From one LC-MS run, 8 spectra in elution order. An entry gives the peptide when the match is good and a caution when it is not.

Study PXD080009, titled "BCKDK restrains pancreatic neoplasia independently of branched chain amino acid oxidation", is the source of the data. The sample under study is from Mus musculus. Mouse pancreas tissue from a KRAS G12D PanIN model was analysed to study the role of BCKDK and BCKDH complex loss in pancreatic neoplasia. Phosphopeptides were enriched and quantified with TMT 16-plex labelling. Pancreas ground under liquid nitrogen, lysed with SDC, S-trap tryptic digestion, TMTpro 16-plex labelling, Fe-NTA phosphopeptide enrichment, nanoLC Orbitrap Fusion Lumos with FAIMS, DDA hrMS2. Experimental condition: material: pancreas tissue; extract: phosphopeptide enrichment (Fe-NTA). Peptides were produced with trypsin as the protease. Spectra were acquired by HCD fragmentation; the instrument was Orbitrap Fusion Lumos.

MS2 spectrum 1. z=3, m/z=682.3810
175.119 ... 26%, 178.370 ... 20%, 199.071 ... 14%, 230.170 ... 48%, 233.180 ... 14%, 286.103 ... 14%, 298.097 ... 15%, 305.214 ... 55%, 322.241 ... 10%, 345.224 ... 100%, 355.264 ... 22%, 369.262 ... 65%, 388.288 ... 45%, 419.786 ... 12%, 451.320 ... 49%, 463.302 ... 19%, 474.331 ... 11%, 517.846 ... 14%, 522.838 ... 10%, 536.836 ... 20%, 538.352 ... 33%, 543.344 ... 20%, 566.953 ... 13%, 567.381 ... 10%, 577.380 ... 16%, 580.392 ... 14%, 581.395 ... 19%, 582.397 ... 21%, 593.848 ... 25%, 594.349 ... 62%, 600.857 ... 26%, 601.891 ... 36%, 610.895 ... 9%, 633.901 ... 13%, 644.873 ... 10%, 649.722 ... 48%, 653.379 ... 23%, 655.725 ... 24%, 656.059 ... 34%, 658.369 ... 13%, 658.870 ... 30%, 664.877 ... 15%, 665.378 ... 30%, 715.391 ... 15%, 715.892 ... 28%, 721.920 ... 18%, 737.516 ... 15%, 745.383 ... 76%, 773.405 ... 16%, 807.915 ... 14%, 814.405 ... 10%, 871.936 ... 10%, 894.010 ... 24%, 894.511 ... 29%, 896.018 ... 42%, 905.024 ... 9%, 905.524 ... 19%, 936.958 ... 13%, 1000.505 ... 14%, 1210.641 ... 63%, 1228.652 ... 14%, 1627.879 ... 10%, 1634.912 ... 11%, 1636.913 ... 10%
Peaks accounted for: y1 at 175.119, intact tag at 305.214, y3 at 345.224, b1++ at 369.262, b3++ at 474.331, b4++ at 517.846, b5++ at 567.381, b6-H3PO4++ at 601.891, p-H3PO4+++ at 649.722, b1 at 737.516, y7 at 745.383, y8-H3PO4 at 814.405, y10-H3PO4 at 1000.505, y12-H3PO4 at 1210.641
Assignment: [+304.2071]-K[+304.2071]PLSVS[+79.9663]PSTDGLR - 99%
Order taken from the database: P2-L3, P7-D10, G11-L12

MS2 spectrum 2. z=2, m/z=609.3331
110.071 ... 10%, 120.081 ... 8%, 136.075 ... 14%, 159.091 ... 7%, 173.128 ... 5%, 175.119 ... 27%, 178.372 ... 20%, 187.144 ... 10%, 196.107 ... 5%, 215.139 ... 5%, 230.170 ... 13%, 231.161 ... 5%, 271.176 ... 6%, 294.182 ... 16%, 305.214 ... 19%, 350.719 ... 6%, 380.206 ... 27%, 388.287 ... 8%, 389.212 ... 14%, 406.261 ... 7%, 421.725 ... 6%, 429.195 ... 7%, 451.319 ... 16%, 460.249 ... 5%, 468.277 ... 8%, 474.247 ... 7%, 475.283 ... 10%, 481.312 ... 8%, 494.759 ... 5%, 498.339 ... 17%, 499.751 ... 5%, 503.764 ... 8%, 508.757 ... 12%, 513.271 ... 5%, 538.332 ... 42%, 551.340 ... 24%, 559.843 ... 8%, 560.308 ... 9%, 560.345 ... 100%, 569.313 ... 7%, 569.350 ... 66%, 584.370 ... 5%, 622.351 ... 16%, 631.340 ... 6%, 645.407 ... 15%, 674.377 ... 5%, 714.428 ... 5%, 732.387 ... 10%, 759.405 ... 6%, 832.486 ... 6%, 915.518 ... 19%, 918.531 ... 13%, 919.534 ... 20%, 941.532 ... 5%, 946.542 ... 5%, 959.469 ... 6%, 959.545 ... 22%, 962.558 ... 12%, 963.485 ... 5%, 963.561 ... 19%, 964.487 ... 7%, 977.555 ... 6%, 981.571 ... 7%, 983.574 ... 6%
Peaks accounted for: imm F at 120.081, y1 at 175.119, y2-NH3 at 271.176, intact tag at 305.214, b1 at 406.261, b2-H3PO4 at 475.283, y4-NH3 at 481.312, y4 at 498.339, p-H3PO4++ at 560.345, b3-H3PO4 at 622.351, y5 at 645.407, y6-H3PO4 at 714.428, b5-H3PO4 at 832.486
Assignment: [+304.2071]-TS[+79.9663]FPLIR - 99%
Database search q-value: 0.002 | Taxon: Mus musculus | Order taken from the database: P4-I6

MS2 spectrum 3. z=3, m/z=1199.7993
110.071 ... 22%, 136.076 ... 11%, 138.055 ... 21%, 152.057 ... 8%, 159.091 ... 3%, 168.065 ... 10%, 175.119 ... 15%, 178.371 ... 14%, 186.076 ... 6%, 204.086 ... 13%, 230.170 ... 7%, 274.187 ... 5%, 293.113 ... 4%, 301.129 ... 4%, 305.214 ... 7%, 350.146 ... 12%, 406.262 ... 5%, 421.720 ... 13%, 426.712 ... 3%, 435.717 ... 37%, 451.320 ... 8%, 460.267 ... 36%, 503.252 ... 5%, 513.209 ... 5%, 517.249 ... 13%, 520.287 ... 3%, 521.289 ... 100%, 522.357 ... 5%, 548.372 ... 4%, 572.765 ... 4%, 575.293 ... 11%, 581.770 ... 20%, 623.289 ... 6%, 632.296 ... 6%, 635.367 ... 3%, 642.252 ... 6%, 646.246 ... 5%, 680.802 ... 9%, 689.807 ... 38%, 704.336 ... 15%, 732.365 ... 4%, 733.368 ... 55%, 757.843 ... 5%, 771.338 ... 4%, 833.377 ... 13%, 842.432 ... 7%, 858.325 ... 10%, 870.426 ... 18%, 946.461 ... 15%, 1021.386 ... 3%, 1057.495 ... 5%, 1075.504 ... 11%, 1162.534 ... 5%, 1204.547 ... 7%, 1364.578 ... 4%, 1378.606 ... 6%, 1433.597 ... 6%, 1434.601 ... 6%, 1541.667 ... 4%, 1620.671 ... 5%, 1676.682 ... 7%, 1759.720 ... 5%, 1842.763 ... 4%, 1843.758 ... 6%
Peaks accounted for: imm H at 110.071, imm Y at 136.076, imm W at 159.091, y1 at 175.119, y2 at 274.187, int. YE at 293.113, int. HY at 301.129, intact tag at 305.214, int. PDH at 350.146, b1 at 406.262, b5-H2O++ at 426.712, b5++ at 435.717, y3 at 460.267, int. PDHY at 513.209, b6++ at 517.249, b2 at 521.289, b7-H2O++ at 572.765, y4 at 575.293, b7++ at 581.770, b8-H2O++ at 623.289, b8++ at 632.296, int. PDHYE at 642.252, b9-H2O++ at 680.802, b9++ at 689.807, y5 at 704.336, b4 at 733.368, b10++ at 771.338, y6 at 833.377, a5 at 842.432, b5 at 870.426, y7 at 946.461, y8-H2O at 1057.495, y8 at 1075.504, b7 at 1162.534, y9 at 1204.547, y10 at 1364.578, b9 at 1378.606, y11-H3PO4 at 1433.597, y11-H3PO4 13C at 1434.601, b10 at 1541.667, y14-H3PO4 at 1676.682
Assignment: [+304.2071]-TDPDHYETDYTT[+79.9663]GGES[+79.9663]C[+57.0215]EELEEDWVR - 60% / [+304.2071]-TDPDHYETDYT[+79.9663]TGGES[+79.9663]C[+57.0215]EELEEDWVR - 35%
The peaks do not settle the modification site.
Taxon: Mus musculus

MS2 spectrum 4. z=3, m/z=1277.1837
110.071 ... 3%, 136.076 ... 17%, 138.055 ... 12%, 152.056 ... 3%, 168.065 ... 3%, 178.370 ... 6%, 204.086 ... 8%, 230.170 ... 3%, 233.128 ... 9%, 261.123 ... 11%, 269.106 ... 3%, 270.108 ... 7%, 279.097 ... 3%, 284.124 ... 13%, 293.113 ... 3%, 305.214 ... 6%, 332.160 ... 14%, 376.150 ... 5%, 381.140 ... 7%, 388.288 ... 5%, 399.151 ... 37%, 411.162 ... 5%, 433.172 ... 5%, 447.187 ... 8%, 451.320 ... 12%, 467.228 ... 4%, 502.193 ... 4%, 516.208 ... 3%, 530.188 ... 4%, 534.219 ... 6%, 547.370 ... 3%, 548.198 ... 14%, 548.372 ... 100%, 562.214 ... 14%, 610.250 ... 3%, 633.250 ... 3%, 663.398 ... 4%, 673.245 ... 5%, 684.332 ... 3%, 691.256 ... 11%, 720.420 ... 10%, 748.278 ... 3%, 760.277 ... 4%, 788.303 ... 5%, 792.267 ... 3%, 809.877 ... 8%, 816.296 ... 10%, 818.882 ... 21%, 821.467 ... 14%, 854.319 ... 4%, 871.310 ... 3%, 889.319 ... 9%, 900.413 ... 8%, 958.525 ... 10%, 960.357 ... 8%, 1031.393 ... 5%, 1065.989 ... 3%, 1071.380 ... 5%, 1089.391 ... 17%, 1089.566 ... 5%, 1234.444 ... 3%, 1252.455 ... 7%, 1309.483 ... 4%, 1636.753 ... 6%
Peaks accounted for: imm H at 110.071, imm Y at 136.076, int. YP-CO at 233.128, int. YP at 261.123, int. MH at 269.106, int. PGD at 270.108, int. DY at 279.097, int. PAD at 284.124, b2 at 293.113, intact tag at 305.214, int. YPA at 332.160, int. YDP at 376.150, int. PADD at 399.151, int. HTGD at 411.162, int. YPGD at 433.172, int. YPAD at 447.187, y1 at 451.320, int. PGDYD at 548.198, y2 at 548.372, int. PADDY at 562.214, y3 at 663.398, b6-H2O at 673.245, y9++ at 684.332, b6 at 691.256, y4 at 720.420, y12-H2O++ at 809.877, y12++ at 818.882, y5 at 821.467, b7 at 854.319, y13++ at 900.413, y6 at 958.525, y16++ at 1065.989, y7 at 1089.566, b11-H3PO4 at 1252.455, y12 at 1636.753
Assignment: [+42.0106]-SYPADDYES[+79.9663]EAAYDPYAYPGDYDMHTGDPK[+304.2071] - 85% / [+42.0106]-SYPADDYESEAAY[+79.9663]DPYAYPGDYDMHTGDPK[+304.2071] - 10%
The peaks do not settle the modification site.
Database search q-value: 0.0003 | Taxon: Mus musculus | Order taken from the database: S1-Y2, P3-D6, E8-D14, P15-A17, P19-D21, Y22-D23

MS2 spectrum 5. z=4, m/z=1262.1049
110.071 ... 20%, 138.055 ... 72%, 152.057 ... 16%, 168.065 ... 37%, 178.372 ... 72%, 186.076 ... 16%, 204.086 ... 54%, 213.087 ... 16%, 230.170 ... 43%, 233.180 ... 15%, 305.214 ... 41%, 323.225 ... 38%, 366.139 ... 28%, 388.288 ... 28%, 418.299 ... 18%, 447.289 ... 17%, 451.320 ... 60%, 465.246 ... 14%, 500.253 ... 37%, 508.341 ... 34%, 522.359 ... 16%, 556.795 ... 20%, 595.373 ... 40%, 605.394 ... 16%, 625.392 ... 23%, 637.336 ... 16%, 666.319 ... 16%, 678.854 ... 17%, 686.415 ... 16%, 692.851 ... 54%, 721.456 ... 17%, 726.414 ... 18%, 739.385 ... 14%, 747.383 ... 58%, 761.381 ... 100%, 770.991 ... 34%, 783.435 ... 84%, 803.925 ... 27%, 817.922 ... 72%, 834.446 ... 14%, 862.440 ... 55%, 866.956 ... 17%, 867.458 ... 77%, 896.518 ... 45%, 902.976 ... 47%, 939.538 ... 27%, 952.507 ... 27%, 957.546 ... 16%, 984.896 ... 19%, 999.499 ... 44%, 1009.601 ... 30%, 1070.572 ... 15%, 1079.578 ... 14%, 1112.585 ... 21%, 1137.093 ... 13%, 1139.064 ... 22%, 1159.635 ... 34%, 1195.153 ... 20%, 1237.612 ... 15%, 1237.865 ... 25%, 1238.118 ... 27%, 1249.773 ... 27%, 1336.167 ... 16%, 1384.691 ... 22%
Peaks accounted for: imm H at 110.071, intact tag at 305.214, y1 at 451.320, b1 at 465.246, b7++ at 500.253, y2 at 508.341, b8++ at 556.795, y3 at 595.373, b4 at 666.319, b11++ at 692.851, y8++ at 721.456, y4 at 726.414, b12++ at 761.381, y9++ at 770.991, y5 at 783.435, b13++ at 817.922, a6 at 834.446, b6 at 862.440, b14++ at 867.458, y6 at 896.518, b15++ at 902.976, b16++ at 952.507, y12++ at 957.546, b7 at 999.499, y7 at 1009.601, y14-H2O++ at 1070.572, y14++ at 1079.578, b8 at 1112.585, y15++ at 1137.093, b19++ at 1139.064, p-H3PO4++++ at 1237.612, p-H3PO4++++ 13C at 1237.865, p-H3PO4++++ 13C2 at 1238.118, y19-H3PO4++ at 1336.167, b11 at 1384.691
Assignment: [+304.2071]-C[+57.0215]GSGPVHISGQHLVAVEEDAES[+79.9663]EDEDEEDVK[+304.2071]LLGMSGK[+304.2071] - 99%
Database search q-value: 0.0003 | Taxon: Mus musculus | Order taken from the database: G2-G4, P5-V6, S9-Q11, E17-D19, A20-E23, E25-D26, E27-D29

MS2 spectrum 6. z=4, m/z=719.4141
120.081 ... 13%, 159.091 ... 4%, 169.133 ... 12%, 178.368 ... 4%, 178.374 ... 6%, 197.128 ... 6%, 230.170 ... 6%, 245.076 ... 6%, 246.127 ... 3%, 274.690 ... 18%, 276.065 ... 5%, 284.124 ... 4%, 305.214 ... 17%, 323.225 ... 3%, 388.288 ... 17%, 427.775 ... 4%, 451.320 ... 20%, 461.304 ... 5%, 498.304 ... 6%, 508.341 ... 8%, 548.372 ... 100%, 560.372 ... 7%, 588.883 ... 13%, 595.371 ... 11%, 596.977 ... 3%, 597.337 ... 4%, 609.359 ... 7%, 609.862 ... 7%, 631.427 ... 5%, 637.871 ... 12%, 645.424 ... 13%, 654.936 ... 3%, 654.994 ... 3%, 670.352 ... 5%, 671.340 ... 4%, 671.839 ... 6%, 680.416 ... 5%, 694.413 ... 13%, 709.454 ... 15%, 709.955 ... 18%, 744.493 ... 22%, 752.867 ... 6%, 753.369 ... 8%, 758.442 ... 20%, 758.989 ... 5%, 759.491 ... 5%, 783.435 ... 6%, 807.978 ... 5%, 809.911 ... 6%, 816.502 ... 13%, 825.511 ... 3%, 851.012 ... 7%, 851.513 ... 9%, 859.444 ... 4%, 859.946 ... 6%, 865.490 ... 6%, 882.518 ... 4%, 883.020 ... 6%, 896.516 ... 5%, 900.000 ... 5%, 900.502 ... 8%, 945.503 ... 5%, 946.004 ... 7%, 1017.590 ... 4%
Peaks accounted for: int. PV-CO at 169.133, int. PV at 197.128, y2++ at 274.690, int. DC[+57.0215] at 276.065, intact tag at 305.214, y1 at 451.320, y2 at 548.372, b5-H3PO4++ at 560.372, b6-H3PO4++ at 588.883, b5++ at 609.359, b5++ 13C at 609.862, b6++ at 637.871, b7-H3PO4++ at 645.424, b7++ at 694.413, b8-H3PO4++ at 709.454, b8-H3PO4++ 13C at 709.955, y4 at 744.493, b8++ at 758.442, b9-H3PO4++ at 758.989, b9-H3PO4++ 13C at 759.491, b9++ at 807.978, b10-H3PO4++ at 816.502, b10++ at 865.490, b11-H3PO4++ at 896.516, b11++ at 945.503, b11++ 13C at 946.004, b3 at 1017.590
Assignment: [+304.2071]-K[+304.2071]LS[+79.9663]SIGIQVDC[+57.0215]IQPVPK[+304.2071] - 60% / [+304.2071]-K[+304.2071]LSS[+79.9663]IGIQVDC[+57.0215]IQPVPK[+304.2071] - 40%
The peaks do not settle the modification site.
Taxon: Mus musculus

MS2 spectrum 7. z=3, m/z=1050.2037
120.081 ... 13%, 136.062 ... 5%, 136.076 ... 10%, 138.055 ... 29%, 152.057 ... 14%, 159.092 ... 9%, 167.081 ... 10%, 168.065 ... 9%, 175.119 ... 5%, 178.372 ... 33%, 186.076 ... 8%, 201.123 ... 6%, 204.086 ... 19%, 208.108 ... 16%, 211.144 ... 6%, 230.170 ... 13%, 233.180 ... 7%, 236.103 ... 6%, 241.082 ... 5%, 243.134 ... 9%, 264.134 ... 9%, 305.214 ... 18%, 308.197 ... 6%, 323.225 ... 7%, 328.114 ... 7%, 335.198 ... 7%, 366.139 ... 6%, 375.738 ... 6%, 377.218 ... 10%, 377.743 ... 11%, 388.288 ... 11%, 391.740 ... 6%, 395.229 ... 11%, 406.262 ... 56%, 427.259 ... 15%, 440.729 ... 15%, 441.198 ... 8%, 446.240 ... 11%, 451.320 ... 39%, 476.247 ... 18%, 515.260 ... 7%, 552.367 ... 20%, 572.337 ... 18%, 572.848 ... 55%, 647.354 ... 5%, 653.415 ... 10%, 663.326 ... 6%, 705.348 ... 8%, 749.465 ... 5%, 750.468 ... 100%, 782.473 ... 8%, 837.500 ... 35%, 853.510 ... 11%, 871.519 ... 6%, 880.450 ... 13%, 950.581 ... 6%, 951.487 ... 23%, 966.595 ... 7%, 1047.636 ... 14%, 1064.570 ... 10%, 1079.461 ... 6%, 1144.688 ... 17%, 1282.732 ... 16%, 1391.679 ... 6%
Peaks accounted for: int. TV at 201.123, int. PL at 211.144, int. LE at 243.134, intact tag at 305.214, int. PPL at 308.197, y4++ at 375.738, int. PPLS at 395.229, b1 at 406.262, y1 at 451.320, y2 at 552.367, b3-H3PO4 at 572.337, y8++ at 572.848, y3 at 653.415, y4 at 750.468, b5-H3PO4 at 782.473, y5 at 837.500, b6-H3PO4 at 853.510, b5 at 880.450, y6 at 950.581, b6 at 951.487, b7-H3PO4 at 966.595, y7 at 1047.636, b7 at 1064.570, y8 at 1144.688, b10-H2O at 1391.679
Assignment: [+304.2071]-TPS[+79.9663]PLALEDTVELSS[+79.9663]PPLSPTTK[+304.2071] - 60% / [+304.2071]-TPS[+79.9663]PLALEDTVELS[+79.9663]SPPLSPTTK[+304.2071] - 25% / [+304.2071]-TPS[+79.9663]PLALEDT[+79.9663]VELSSPPLSPTTK[+304.2071] - 15%
The peaks do not settle the modification site.
Taxon: Mus musculus

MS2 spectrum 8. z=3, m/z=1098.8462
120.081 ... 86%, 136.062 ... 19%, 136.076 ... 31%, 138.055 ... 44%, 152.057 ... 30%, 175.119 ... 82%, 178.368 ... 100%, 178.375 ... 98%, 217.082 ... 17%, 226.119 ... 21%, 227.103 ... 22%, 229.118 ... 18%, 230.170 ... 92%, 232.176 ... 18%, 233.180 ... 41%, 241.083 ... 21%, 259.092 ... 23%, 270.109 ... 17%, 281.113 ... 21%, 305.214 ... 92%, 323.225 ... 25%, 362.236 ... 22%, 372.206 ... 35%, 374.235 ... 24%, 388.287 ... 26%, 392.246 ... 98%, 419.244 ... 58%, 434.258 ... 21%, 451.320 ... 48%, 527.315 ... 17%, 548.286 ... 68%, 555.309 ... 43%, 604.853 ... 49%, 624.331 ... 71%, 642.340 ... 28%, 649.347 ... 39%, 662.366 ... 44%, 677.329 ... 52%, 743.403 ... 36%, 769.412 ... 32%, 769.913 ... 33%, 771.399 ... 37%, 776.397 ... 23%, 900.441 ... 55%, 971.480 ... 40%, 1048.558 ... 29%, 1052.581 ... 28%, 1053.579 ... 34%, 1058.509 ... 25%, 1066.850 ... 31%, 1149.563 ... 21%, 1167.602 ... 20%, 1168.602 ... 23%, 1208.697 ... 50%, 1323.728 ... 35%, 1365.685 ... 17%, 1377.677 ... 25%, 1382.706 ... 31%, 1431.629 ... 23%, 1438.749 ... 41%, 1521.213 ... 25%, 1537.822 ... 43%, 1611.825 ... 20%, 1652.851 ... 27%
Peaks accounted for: imm F at 120.081, imm Y at 136.076, y1 at 175.119, int. SE at 217.082, int. DL at 229.118, int. EE-H2O at 241.083, int. EE at 259.092, intact tag at 305.214, b1 at 392.246, y3 at 419.244, a2 at 527.315, y4 at 548.286, b2 at 555.309, y7++ at 604.853, b3-H3PO4 at 624.331, y8++ at 662.366, y5 at 677.329, y10++ at 769.412, y10++ 13C at 769.913, b4-H3PO4 at 771.399, y6 at 776.397, b5-H3PO4 at 900.441, b6-H3PO4 at 971.480, b7-H3PO4 at 1058.509, y7 at 1208.697, y8 at 1323.728, b10-H3PO4 at 1431.629, y9 at 1438.749, y10 at 1537.822, y11 at 1652.851
Assignment: [+304.2071]-SYS[+79.9663]FEASEEDLDVDDK[+304.2071]VEELMR - 98%
Taxon: Mus musculus | Order taken from the database: S3-L11, L20-M21